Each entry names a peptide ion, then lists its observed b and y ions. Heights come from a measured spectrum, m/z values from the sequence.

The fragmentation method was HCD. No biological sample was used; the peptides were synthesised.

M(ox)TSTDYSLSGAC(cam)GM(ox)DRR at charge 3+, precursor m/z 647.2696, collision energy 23
166.114; 72 y2(2+)
175.119; 43 y1
249.090; 430 b2
336.122; 76 b3
469.700; 36 y8(2+)
513.216; 103 y9(2+)
552.197; 33 b5
569.758; 78 y10(2+)
613.274; 311 y11(2+)
694.806; 326 y12(2+)
752.319; 278 y13(2+)
802.843; 590 y14(2+)
846.359; 999 y15(2+)
896.883; 231 y16(2+)

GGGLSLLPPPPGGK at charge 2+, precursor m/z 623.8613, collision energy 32
115.050; 2 b2
147.113; 4 y1
172.072; 14 b3
204.134; 3 y2
261.156; 6 y3
285.156; 40 b4
325.187; 16 y7(2+)
358.208; 46 y4
372.188; 38 b5
381.729; 2 y8(2+)
455.261; 253 y5
485.272; 82 b6
552.314; 195 y6
598.356; 37 b7
649.367; 999 y7
695.409; 3 b8
762.451; 107 y8
792.461; 6 b9
875.535; 25 y9
889.514; 3 b10
962.567; 54 y10

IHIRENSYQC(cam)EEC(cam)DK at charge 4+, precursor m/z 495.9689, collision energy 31
147.113; 175 y1
251.150; 359 b2
262.140; 307 y2
364.234; 70 b3
382.214; 158 b6(2+)
420.647; 98 y6(2+)
422.170; 570 y3
425.730; 996 b7(2+)
434.540; 28 b10(3+)
507.262; 633 b8(2+)
551.213; 859 y4
571.291; 999 b9(2+)
651.306; 85 b10(2+)
680.256; 508 y5
840.286; 418 y6
850.453; 286 b7
1013.516; 329 b8
1141.575; 67 b9

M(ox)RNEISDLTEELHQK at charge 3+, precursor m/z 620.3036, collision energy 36
147.113; 70 y1
274.118; 188 b4(2+)
275.171; 186 y2
330.660; 54 b5(2+)
374.176; 76 b6(2+)
412.230; 464 y3
418.187; 78 b3
431.690; 110 b7(2+)
442.727; 59 y7(2+)
488.232; 25 b8(2+)
499.269; 22 y8(2+)
525.314; 206 y4
538.756; 51 b9(2+)
547.229; 937 b4
600.299; 17 y10(2+)
654.357; 268 y5
660.313; 288 b5
747.345; 124 b6
783.400; 366 y6
862.372; 999 b7
884.447; 492 y7
975.456; 100 b8
997.531; 82 y8
1112.558; 48 y9
1199.590; 67 y10
1334.589; 23 b11

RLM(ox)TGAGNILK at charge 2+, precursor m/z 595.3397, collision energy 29
147.113; 654 y1
260.197; 470 y2
373.281; 78 y3
409.203; 138 b8(2+)
465.745; 207 b9(2+)
646.334; 80 b6
703.356; 133 b7
817.398; 999 b8
930.483; 920 b9
1043.567; 620 b10

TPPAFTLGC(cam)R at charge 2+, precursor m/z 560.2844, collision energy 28
175.119; 10 y1
199.108; 250 b2
296.160; 25 b3
367.198; 29 b4
377.189; 4 y6(2+)
392.171; 49 y3
461.234; 282 y8(2+)
505.255; 35 y4
509.761; 727 y9(2+)
514.266; 19 b5
606.303; 83 y5
615.314; 4 b6
728.398; 6 b7
753.371; 136 y6
824.408; 121 y7
921.461; 999 y8
1018.514; 4 y9

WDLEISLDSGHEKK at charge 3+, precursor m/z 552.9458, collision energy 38
147.113; 398 y1
271.158; 33 y4(2+)
275.208; 311 y2
299.669; 26 y5(2+)
302.114; 521 b2
343.185; 223 y6(2+)
400.698; 101 y7(2+)
404.250; 120 y3
415.198; 88 b3
457.241; 90 y8(2+)
500.757; 217 y9(2+)
541.309; 152 y4
544.240; 40 b4
557.299; 130 y10(2+)
598.331; 195 y5
621.820; 48 y11(2+)
678.362; 39 y12(2+)
685.363; 831 y6
800.390; 875 y7
913.474; 356 y8
1000.506; 999 y9
1113.590; 355 y10
1242.632; 82 y11

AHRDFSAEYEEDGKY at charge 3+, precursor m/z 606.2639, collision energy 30
182.081; 259 y1
209.103; 121 b2
240.619; 73 b4(2+)
310.176; 160 y2
314.154; 103 b5(2+)
357.670; 478 b6(2+)
365.204; 43 b3
367.198; 332 y3
393.188; 492 b7(2+)
452.190; 106 y7(2+)
457.709; 999 b8(2+)
480.231; 94 b4
482.225; 253 y4
539.241; 341 b9(2+)
603.762; 213 b10(2+)
611.267; 343 y5
627.300; 120 b5
668.284; 56 b11(2+)
714.332; 195 b6
725.797; 56 b12(2+)
740.310; 377 y6
785.369; 425 b7
804.844; 49 y13(2+)
818.355; 23 b14(2+)
873.374; 16 y14(2+)
903.373; 375 y7
914.411; 732 b8
1032.416; 118 y8
1077.475; 95 b9
1103.453; 33 y9
1206.517; 38 b10